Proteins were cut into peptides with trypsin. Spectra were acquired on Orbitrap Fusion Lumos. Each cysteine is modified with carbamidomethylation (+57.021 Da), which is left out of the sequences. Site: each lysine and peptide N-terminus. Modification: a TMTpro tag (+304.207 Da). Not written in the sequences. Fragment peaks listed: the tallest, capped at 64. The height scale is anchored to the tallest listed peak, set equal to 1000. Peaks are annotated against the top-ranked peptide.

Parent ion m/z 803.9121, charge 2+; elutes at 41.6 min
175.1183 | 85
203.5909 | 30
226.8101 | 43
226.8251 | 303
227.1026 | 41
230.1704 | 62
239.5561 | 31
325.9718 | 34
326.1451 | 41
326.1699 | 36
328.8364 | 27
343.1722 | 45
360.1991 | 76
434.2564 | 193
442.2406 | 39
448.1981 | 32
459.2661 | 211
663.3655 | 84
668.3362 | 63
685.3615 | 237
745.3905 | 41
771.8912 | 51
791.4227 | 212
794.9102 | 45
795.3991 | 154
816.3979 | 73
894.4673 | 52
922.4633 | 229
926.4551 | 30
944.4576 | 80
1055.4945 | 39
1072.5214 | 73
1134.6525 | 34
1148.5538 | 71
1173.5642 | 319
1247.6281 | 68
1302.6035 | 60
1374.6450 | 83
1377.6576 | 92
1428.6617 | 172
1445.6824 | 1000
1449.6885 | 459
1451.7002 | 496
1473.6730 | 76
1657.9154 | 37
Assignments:
m/z 175.1183: y1
m/z 227.1026: internal-PE
m/z 326.1699: internal-PEV
m/z 343.1722: y3-NH3
m/z 360.1991: y3
m/z 434.2564: b1
m/z 442.2406: y4-NH3
m/z 459.2661: y4
m/z 663.3655: b3
m/z 668.3362: y6-NH3
m/z 685.3615: y6
m/z 791.4227: b4
m/z 794.9102: prec-H2O 2+
m/z 795.3991: prec-NH3 2+
m/z 816.3979: y7
m/z 894.4673: a5
m/z 922.4633: b5
m/z 926.4551: y8-H2O
m/z 944.4576: y8
m/z 1055.4945: y9-NH3
m/z 1072.5214: y9
m/z 1148.5538: b7
m/z 1173.5642: y10
m/z 1247.6281: b8
Leading candidate: ETQQMPEVGQR
Match probability: 0.99
Mods: only the fixed ones; Monoisotopic mass: 1605.8105 Da; Bond coverage: 8 of 10; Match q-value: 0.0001; Measured neutral mass: 1605.810 Da; Stretches of unproven order: P6-E7, G9-Q10